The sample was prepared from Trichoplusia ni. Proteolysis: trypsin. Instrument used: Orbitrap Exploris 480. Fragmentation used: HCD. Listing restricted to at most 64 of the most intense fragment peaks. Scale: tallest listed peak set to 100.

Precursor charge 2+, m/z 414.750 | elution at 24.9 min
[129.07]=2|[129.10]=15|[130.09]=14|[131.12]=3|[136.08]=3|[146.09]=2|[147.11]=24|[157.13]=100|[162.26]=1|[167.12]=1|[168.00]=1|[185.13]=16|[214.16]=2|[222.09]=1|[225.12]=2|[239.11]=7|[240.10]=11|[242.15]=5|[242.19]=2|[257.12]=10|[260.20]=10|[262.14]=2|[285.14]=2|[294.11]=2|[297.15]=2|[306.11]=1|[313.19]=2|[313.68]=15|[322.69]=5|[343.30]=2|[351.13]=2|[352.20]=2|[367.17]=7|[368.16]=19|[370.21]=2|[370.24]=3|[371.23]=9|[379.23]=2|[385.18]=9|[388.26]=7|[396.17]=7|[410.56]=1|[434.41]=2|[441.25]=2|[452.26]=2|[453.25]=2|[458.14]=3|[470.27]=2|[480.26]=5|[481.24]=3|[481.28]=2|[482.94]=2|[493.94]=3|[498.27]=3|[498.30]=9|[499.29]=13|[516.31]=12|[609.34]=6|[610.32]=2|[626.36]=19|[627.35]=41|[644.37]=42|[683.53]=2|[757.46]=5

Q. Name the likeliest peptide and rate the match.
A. ALQQQLK - good; alternatively ALQQQIK - speculative
Leucine and isoleucine cannot be told apart here.

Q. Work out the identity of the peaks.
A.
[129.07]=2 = none|[129.10]=15 = y1-H2O|[130.09]=14 = y1-NH3|[131.12]=3 = none|[136.08]=3 = none|[146.09]=2 = none|[147.11]=24 = y1|[157.13]=100 = a2|[162.26]=1 = none|[167.12]=1 = none|[168.00]=1 = none|[185.13]=16 = b2|[214.16]=2 = internal LQ-CO|[222.09]=1 = none|[225.12]=2 = none|[239.11]=7 = none|[240.10]=11 = none|[242.15]=5 = internal LQ|[242.19]=2 = y2-H2O|[257.12]=10 = internal QQ|[260.20]=10 = y2|[262.14]=2 = none|[285.14]=2 = none|[294.11]=2 = none|[297.15]=2 = none|[306.11]=1 = none|[313.19]=2 = b3|[313.68]=15 = none|[322.69]=5 = y5²⁺|[343.30]=2 = none|[351.13]=2 = none|[352.20]=2 = none|[367.17]=7 = none|[368.16]=19 = none|[370.21]=2 = internal LQQ|[370.24]=3 = y3-H2O|[371.23]=9 = y3-NH3|[379.23]=2 = y6²⁺|[385.18]=9 = internal QQQ|[388.26]=7 = y3|[396.17]=7 = none|[410.56]=1 = none|[434.41]=2 = none|[441.25]=2 = b4|[452.26]=2 = none|[453.25]=2 = none|[458.14]=3 = none|[470.27]=2 = none|[480.26]=5 = none|[481.24]=3 = none|[481.28]=2 = none|[482.94]=2 = none|[493.94]=3 = none|[498.27]=3 = internal LQQQ|[498.30]=9 = y4-H2O|[499.29]=13 = y4-NH3|[516.31]=12 = y4|[609.34]=6 = none|[610.32]=2 = none|[626.36]=19 = none|[627.35]=41 = y5-NH3|[644.37]=42 = y5|[683.53]=2 = none|[757.46]=5 = y6

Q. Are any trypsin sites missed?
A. None present.

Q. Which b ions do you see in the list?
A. b2, b3 and b4.

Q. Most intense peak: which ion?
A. m/z 157.13 is labelled a2, which refers to the first 2 residues (AL), charge 1+, minus CO.